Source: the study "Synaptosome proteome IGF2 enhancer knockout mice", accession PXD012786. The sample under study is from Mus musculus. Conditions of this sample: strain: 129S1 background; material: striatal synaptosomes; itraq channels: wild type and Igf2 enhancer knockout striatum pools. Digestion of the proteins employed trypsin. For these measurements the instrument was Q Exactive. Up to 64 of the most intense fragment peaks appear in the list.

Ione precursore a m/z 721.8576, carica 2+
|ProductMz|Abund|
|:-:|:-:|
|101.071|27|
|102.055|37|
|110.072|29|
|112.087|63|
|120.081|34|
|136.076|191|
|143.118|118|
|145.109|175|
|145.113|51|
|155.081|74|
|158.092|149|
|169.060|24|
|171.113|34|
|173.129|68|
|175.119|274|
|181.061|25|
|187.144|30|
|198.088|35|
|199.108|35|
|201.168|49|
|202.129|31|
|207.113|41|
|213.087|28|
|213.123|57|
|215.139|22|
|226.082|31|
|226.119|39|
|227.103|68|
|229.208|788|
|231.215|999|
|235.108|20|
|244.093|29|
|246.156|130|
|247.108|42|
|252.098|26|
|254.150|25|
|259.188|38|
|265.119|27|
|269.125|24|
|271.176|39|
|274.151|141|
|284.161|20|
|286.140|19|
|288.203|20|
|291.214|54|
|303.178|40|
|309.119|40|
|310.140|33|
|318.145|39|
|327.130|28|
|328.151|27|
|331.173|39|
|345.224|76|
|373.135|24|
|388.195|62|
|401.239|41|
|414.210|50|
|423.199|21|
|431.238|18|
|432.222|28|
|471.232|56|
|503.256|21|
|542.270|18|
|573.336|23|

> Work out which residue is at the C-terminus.
R = arginine.

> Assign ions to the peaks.
y1 +R	175.12
y2 +I	288.20
y3 +G	345.22
y5 +VE	573.34
b1 +(itraq4)-E	274.15
b2 +N	388.20
y1-NH3	158.09
y2-NH3	271.18
b3-CH4SO	471.23
b4-CH4SO	542.27
a1	246.16
internal VEG	286.14
imm E	102.06
imm R-NH3	112.09
imm Y	136.08
whole tag	145.11

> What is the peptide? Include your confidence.
(itraq4)-ENM(ox)AYTVEGIR (very strong)

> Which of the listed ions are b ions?
b1 and b2.

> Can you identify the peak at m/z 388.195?
m/z 388.195 is labelled b2, which refers to the first 2 residues (EN), charge 1+.

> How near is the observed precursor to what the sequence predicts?
The m/z should be 721.8569 in theory, so the error is +0.9 ppm.

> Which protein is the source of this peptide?
Cytochrome b-c1 complex subunit 2, mitochondrial (Uqcrc2, Q9DB77), residues 117 to 127.